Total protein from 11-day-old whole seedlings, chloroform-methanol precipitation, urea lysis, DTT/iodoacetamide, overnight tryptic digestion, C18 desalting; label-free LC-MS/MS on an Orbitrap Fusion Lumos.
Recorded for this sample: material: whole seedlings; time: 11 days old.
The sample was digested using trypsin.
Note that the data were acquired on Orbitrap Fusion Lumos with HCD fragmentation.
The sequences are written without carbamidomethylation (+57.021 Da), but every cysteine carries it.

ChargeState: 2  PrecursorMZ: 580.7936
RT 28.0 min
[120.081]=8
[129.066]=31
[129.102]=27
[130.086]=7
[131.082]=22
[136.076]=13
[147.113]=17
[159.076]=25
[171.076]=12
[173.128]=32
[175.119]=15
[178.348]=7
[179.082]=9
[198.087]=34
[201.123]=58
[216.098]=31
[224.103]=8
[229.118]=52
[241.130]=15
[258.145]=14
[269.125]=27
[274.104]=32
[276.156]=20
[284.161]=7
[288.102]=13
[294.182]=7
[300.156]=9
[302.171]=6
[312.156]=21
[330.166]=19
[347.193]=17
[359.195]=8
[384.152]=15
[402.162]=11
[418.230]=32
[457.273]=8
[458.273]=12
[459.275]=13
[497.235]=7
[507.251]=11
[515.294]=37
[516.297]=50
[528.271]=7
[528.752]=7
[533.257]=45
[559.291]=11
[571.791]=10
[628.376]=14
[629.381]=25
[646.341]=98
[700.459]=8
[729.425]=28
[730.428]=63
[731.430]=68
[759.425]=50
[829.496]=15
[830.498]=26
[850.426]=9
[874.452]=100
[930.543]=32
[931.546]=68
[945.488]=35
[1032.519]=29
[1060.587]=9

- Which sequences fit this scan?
  GASADILDAAEK [very strong, 99%]

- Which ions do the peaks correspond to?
  147.113  y1 +K
276.156  y2 +E
347.193  y3 +A
418.230  y4 +A
533.257  y5 +D
646.341  y6 +L
759.425  y7 +I
874.452  y8 +D
945.488  y9 +A
1032.519  y10 +S
129.066  b2 +GA
216.098  b3 +S
402.162  b5 +AD
129.102  y1-H2O
130.086  y1-NH3
258.145  y2-H2O
330.166  y3-NH3
198.087  b3-H2O
269.125  b4-H2O
384.152  b5-H2O
497.235  b6-H2O
571.791  precursor-H2O(2+)
131.082  int AS-CO
159.076  int AS
201.123  int DI-CO
229.118  int DI
274.104  int SAD
300.156  int ADI

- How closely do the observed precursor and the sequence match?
  The theoretical m/z is 580.7933, which gives an error of +0.5 ppm.

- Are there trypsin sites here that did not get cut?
  No missed sites.

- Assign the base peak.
  Peak at m/z 874.452, assigned y8: the last 8 residues (DILDAAEK), charge 1+.